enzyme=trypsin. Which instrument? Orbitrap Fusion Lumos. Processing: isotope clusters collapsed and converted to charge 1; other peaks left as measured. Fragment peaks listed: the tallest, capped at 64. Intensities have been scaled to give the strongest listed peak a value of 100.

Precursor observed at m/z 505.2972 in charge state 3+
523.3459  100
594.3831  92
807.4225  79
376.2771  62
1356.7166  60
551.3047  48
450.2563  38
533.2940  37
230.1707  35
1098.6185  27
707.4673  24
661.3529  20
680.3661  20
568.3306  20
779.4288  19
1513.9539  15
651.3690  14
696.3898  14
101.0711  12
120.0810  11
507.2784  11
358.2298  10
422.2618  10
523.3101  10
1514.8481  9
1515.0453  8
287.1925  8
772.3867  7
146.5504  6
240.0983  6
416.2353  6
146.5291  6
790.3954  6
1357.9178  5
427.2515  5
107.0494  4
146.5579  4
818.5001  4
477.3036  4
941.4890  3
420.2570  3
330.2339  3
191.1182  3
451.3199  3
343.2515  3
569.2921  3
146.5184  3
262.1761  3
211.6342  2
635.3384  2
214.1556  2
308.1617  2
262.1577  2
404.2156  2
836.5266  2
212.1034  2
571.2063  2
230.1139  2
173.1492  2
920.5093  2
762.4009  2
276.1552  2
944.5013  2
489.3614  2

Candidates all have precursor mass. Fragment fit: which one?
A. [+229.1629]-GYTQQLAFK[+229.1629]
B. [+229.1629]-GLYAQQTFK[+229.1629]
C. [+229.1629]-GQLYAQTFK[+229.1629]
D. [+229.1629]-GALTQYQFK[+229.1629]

Option A.

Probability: 0.99
What each peak is:
101.0711 → Q immonium
120.0810 → F immonium
212.1034 → internal-TQ-H2O
230.1139 → internal-TQ
230.1707 → tag ion
262.1761 → y2 2+
287.1925 → b1
376.2771 → y1
422.2618 → a2
450.2563 → b2
523.3101 → a3
523.3459 → y2
533.2940 → b3-H2O
551.3047 → b3
594.3831 → y3
661.3529 → b4-H2O
707.4673 → y4
779.4288 → a5
790.3954 → b5-NH3
807.4225 → b5
818.5001 → y5-NH3
920.5093 → b6